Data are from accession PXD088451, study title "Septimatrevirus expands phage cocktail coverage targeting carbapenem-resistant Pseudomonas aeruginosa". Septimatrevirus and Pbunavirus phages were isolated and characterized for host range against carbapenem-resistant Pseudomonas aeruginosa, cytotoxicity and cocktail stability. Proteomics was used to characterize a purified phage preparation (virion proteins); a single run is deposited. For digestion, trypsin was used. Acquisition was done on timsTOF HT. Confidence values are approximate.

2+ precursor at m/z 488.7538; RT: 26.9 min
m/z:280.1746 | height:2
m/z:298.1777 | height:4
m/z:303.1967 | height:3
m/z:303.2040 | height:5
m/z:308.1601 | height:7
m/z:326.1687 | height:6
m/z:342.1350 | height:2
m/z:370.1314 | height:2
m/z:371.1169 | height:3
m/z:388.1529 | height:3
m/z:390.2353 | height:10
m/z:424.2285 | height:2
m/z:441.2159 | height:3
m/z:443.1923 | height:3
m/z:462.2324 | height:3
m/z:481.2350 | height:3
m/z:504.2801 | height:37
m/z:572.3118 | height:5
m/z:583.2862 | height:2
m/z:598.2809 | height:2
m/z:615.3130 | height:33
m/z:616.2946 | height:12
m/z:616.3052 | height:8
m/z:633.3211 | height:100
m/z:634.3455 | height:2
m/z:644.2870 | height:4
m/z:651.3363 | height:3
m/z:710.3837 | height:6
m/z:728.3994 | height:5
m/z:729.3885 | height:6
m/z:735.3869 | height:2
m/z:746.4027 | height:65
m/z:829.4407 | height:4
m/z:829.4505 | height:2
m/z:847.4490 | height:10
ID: ETLENSGVK
Certainty: confident, 99%
Monoisotopic mass: 975.4873 Da
Mass error: +5.9 ppm
Share of listed intensity explained: 82%
Bonds covered: 6 of 8
Precursor neutral mass: 975.493 Da
Stretches of unproven order: G7-K9
Annotation: 303.20 y3+; 308.16 y6-H2O++; 326.17 b3-H2O+; 390.24 y4+; 424.23 y8++; 504.28 y5+; 615.31 y6-H2O+; 616.29 y6-NH3+; 633.32 y6+; 728.40 y7-H2O+; 729.39 y7-NH3+; 746.40 y7+; 829.44 y8-H2O+; 847.45 y8+